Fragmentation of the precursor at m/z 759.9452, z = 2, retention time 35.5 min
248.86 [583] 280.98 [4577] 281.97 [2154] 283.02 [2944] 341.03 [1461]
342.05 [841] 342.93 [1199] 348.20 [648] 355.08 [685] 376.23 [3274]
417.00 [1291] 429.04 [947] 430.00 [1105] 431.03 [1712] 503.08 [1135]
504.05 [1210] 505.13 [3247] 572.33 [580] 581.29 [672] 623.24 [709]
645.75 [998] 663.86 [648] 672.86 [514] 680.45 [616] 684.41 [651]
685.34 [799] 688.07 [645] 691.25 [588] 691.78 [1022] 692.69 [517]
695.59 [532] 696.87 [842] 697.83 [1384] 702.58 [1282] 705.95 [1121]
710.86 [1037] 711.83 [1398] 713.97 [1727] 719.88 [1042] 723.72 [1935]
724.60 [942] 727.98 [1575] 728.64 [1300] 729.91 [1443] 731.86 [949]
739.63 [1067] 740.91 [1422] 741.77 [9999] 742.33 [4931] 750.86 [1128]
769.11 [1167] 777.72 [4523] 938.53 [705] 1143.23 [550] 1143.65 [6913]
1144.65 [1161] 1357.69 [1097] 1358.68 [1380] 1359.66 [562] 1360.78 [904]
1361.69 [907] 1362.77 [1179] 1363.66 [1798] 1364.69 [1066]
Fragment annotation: 1143.65: y10, 376.23: b1, 505.13: b7(2+), 341.03: y6(2+), 702.58: b4, 1144.65: y10 13C, 750.86: parent-H2O(2+), 685.34: b4-NH3, 938.53: b6, 581.29: y5, 684.41: b4-H2O, 348.20: a1, 680.45: y6, 572.33: y10(2+), 672.86: b10(2+)
Leading candidate: [TMTpro]-APQTHVAHVVR
Estimated confidence: 0.99
Mods: a TMTpro tag on the N-terminus | Elemental formula: C61[13C]7H112N20[15N]2O17 | Calculated mass: 1517.8751 Da | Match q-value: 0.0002 | Protein match: Iron utilization protein (KY5_1423, A0A291Q3Y7) | Residues: 9-19 | Protein's organism: Streptomyces formicae | Order not shown by the fragments: P2-T4, H8-V10

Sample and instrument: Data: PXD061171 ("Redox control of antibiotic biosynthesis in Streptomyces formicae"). Sampled organism(s): Streptomyces formicae. The sample: material: whole-cell biomass; medium: SFM agar; time: 5 days growth. Protease used: trypsin. Instrument: Orbitrap Eclipse, CID. MS2 resolution: low (0.5 m/z tolerance).